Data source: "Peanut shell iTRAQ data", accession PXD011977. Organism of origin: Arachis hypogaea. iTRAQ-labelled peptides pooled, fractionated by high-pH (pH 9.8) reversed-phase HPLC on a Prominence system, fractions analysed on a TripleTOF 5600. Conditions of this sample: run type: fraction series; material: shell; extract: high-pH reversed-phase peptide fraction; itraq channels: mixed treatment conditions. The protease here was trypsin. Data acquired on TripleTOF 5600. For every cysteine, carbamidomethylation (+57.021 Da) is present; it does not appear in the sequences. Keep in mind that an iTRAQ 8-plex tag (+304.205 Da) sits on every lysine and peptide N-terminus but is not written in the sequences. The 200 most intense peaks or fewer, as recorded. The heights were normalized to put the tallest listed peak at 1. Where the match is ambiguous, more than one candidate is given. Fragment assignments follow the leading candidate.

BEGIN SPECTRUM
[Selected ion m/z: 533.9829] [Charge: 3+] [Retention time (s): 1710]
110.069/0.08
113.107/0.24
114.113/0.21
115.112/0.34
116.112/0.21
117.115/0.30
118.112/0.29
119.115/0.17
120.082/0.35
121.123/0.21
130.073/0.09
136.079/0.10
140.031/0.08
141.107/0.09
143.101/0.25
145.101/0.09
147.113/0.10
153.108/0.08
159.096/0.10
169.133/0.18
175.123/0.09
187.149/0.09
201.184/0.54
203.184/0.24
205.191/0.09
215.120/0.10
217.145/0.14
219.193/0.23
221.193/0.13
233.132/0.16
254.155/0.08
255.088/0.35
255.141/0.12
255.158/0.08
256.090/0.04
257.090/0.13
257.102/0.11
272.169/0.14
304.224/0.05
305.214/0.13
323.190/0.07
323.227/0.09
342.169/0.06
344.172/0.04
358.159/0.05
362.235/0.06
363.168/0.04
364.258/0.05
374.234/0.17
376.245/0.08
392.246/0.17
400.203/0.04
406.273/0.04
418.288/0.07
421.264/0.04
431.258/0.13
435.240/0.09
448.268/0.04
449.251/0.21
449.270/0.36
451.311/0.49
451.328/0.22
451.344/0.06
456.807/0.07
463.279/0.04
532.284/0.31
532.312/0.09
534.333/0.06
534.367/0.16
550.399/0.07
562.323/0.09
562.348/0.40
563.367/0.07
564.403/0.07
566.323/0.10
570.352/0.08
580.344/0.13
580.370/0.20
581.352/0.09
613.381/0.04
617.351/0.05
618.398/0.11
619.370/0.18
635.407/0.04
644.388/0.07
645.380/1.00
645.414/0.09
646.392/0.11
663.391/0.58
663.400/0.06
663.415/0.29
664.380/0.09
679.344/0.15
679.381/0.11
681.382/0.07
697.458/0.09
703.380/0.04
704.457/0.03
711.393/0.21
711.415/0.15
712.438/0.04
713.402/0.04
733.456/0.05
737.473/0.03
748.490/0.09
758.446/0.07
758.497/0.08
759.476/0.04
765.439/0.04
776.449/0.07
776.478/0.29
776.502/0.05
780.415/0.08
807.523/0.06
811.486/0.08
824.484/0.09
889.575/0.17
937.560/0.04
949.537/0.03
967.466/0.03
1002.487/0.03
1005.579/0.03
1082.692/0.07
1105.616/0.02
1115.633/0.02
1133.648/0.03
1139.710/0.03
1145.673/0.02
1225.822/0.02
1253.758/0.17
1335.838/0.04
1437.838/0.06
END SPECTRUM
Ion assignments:
- y1 +K, 451.311
- y2 +E, 580.370
- y3 +M, 711.393
- y4 +I, 824.484
- y5 +I, 937.560
- b1 +S, 392.246
- b2 +G, 449.270
- b3 +I, 562.348
- b4 +T, 663.400
- b5 +I, 776.478
- b6 +I, 889.575
- b2-18, 431.258
- b4-18, 645.380
- a2, 421.264
- a4, 635.407
- a5, 748.490
- cleaved tag, 305.214
- reporter ion, 113.107
- reporter ion, 114.113
- reporter ion, 115.112
- reporter ion, 116.112
- reporter ion, 117.115
- reporter ion, 118.112
- reporter ion, 119.115
Likeliest peptide: SGITIIMEK
Certainty: near certain
Modified residues: only the fixed ones
Elemental formula: C57[13C]14H126N16[15N]2O20S
Theoretical neutral mass: 1598.9527 Da
Precursor error: -16.1 ppm
Bonds covered: 8 of 8
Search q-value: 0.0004
Measured neutral mass: 1598.927 Da
Order taken from the database: none